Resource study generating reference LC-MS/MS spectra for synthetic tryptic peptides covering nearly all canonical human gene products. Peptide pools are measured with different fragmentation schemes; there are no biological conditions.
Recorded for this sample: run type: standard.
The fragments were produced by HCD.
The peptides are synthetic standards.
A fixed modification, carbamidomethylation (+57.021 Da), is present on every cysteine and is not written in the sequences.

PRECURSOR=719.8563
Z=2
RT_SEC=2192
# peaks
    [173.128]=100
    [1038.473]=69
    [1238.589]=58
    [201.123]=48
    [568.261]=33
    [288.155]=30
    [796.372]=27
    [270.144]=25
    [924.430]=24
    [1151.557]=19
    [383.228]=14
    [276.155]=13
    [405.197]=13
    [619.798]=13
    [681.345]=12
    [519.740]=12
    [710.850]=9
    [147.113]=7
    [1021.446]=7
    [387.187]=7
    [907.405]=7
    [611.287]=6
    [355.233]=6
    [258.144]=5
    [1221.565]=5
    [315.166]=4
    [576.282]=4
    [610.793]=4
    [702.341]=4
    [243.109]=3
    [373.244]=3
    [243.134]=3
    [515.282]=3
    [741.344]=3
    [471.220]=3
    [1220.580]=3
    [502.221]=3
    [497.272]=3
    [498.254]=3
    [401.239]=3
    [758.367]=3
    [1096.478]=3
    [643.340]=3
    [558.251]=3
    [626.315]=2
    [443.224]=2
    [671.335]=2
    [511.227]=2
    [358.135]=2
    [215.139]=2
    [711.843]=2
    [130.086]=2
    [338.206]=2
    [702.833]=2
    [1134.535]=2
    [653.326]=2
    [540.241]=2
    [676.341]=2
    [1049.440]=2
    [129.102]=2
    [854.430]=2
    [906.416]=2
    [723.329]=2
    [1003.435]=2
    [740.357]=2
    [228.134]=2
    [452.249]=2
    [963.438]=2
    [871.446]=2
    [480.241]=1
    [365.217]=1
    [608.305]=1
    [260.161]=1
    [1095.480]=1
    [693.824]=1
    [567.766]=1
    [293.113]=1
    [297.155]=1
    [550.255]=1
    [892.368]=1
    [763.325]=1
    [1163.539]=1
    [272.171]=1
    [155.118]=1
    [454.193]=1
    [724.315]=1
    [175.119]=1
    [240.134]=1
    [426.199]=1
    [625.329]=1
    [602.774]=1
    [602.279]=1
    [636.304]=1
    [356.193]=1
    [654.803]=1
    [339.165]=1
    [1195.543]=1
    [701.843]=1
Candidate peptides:
- SLSLNQDIYEEK - 99%
Mods: none
Molecular formula: C62H99N15O24
Theoretical neutral mass: 1437.6987 Da
Error: -0.5 ppm
Intensity explained: 90%
Precursor neutral mass: 1437.698 Da
Order not fixed by the main ion series: none
Ion assignments: 129.102 (y1-H2O+); 130.086 (y1-NH3+); 147.113 (y1+); 173.128 (a2+); 201.123 (b2+); 228.134 (internal-LN); 243.109 (internal-NQ); 258.144 (y2-H2O+); 260.161 (a3+); 270.144 (b3-H2O+); 276.155 (y2+); 288.155 (b3+); 293.113 (internal-YE); 297.155 (internal-SLN-H2O); 315.166 (internal-SLN); 356.193 (internal-LNQ); 358.135 (internal-NQD); 373.244 (a4+); 383.228 (b4-H2O+); 387.187 (y3-H2O+); 401.239 (b4+); 405.197 (y3+); 443.224 (internal-SLNQ); 471.220 (internal-LNQD); 497.272 (b5-H2O+); 498.254 (b5-NH3+); 511.227 (y8-NH3++); 515.282 (b5+); 519.740 (y8++); 550.255 (y4-H2O+); 567.766 (y9-NH3++); 568.261 (y4+); 576.282 (y9++); 610.793 (y10-H2O++); 611.287 (y10-NH3++); 619.798 (y10++); 625.329 (b6-H2O+); 626.315 (b6-NH3+); 643.340 (b6+); 676.341 (y11++); 681.345 (y5+); 710.850 (precursor-H2O++); 740.357 (b7-H2O+); 741.344 (b7-NH3+); 758.367 (b7+); 796.372 (y6+); 854.430 (b8-NH3+); 871.446 (b8+); 906.416 (y7-H2O+); 907.405 (y7-NH3+); 924.430 (y7+); 1021.446 (y8-NH3+); 1038.473 (y8+); 1134.535 (y9-NH3+); 1151.557 (y9+); 1220.580 (y10-H2O+); 1221.565 (y10-NH3+); 1238.589 (y10+)